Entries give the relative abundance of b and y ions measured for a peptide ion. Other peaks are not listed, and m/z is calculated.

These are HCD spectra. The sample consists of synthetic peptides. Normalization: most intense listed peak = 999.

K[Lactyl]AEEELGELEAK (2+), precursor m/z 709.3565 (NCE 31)
147.11 557 y1
218.15 368 y2
272.16 999 b2
347.19 190 y3
401.20 921 b3
460.28 172 y4
479.72 21 b8^2
530.25 232 b4
536.26 94 b9^2
573.78 10 y10^2
636.30 32 b11^2
659.29 89 b5
759.42 410 y7
772.37 61 b6
888.47 205 y8
958.44 84 b8
1017.51 305 y9
1146.55 460 y10
1217.59 345 y11

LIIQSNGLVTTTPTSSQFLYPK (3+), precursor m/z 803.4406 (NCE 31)
147.11 420 y1
227.18 719 b2
244.17 999 y2
340.26 94 b3
398.22 121 y6^2
407.23 374 y3
468.32 62 b4
520.31 101 y4
555.35 13 b5
584.31 628 y10^2
634.83 22 y11^2
667.38 167 y5
726.41 286 b7
795.44 191 y6
839.50 287 b8
882.47 61 y7
927.49 8 y17^2
938.57 59 b9
969.50 142 y8
1039.61 8 b10
1070.55 275 y9
1140.66 19 b11
1167.60 895 y10
1268.65 59 y11
1369.70 98 y12
1569.82 5 y14
1741.93 18 b17

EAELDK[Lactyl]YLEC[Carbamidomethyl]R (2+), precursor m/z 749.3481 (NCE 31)
175.12 650 y1
201.09 944 b2
330.13 999 b3
517.76 53 b8^2
584.79 126 y8^2
758.36 82 b6
921.42 89 b7
1055.48 44 y7
1297.61 15 y9
1323.58 29 b10

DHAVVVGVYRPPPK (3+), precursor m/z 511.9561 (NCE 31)
127.05 40 b2^2
147.11 380 y1
171.11 158 y3^2
212.10 19 b4^2
244.17 239 y2
253.09 999 b2
311.17 132 b6^2
324.13 510 b3
339.68 11 b7^2
341.22 469 y3
379.22 10 y6^2
423.20 471 b4
428.76 5 y7^2
438.27 317 y4
457.27 147 y8^2
506.80 128 y9^2
522.27 361 b5
548.80 581 b10^2
594.37 41 y5
597.32 200 b11^2
605.87 26 y11^2
621.34 122 b6
641.39 64 y12^2
678.36 285 b7
694.38 53 b13^2
757.44 395 y6
777.43 32 b8
856.50 61 y7
913.53 470 y8
940.49 9 b9
1012.59 95 y9
1096.59 19 b10
1111.66 17 y10

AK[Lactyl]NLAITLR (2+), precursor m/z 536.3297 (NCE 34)
175.12 98 y1
272.16 298 b2
288.20 34 y2
386.20 179 b3
389.25 143 y3
499.29 49 b4
500.81 19 y8^2
502.33 175 y4
570.32 10 b5
573.37 410 y5
683.41 2 b6
686.46 249 y6
800.50 999 y7
1000.61 11 y8

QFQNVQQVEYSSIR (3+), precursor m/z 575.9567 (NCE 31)
175.12 873 y1
231.64 15 y4^2
276.13 122 b2
288.20 464 y2
313.17 113 y5^2
375.24 121 y3
404.19 91 b3
427.22 40 y7^2
462.27 461 y4
491.25 38 y8^2
518.24 167 b4
617.30 267 b5
625.33 719 y5
725.87 31 y12^2
745.36 84 b6
754.37 999 y6
853.44 341 y7
873.42 26 b7
981.50 262 y8
1109.56 12 y9
1208.63 10 y10